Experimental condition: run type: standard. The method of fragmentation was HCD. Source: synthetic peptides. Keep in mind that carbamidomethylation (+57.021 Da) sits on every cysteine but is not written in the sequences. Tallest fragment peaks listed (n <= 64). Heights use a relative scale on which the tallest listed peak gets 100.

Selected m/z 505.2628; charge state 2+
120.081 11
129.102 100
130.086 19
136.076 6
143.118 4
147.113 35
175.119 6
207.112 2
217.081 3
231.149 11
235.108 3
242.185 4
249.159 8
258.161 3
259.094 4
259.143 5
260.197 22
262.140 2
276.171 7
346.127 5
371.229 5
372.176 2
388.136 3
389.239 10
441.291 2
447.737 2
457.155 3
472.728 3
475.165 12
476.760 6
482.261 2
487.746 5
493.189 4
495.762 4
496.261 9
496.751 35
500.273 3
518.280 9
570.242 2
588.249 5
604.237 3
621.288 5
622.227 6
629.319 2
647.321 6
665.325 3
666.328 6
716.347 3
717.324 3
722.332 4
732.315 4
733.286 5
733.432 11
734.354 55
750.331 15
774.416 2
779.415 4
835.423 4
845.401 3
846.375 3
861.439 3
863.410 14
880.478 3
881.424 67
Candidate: KFSEEELK (confidence 0.99)
Modifications: none | Calculated monoisotopic mass: 1008.5128 Da | Mass error: -1.7 ppm | Share of listed intensity explained: 80% | Cleavages seen: 7 of 7 | Stretches of unproven order: none
Assigned peaks:
| m/z | ion |
|---|---|
| 120.081 | immonium F |
| 129.102 | y1-18 |
| 130.086 | y1-17 |
| 147.113 | y1 |
| 207.112 | int. FS-28 |
| 217.081 | int. SE |
| 235.108 | int. FS |
| 242.185 | y2-18 |
| 258.161 | b2-18 |
| 259.094 | int. EE |
| 259.143 | b2-17 |
| 260.197 | y2 |
| 276.171 | b2 |
| 346.127 | int. SEE |
| 371.229 | y3-18 |
| 372.176 | int. EEL |
| 388.136 | int. EEE |
| 389.239 | y3 |
| 475.165 | int. SEEE |
| 496.261 | parent-18^2 |
| 496.751 | parent-17^2 |
| 500.273 | y4-18 |
| 518.280 | y4 |
| 621.288 | b5 |
| 629.319 | y5-18 |
| 647.321 | y5 |
| 716.347 | y6-18 |
| 717.324 | y6-17 |
| 722.332 | a6 |
| 732.315 | b6-18 |
| 734.354 | y6 |
| 750.331 | b6 |
| 835.423 | a7 |
| 845.401 | b7-18 |
| 863.410 | b7 |
| 881.424 | y7 |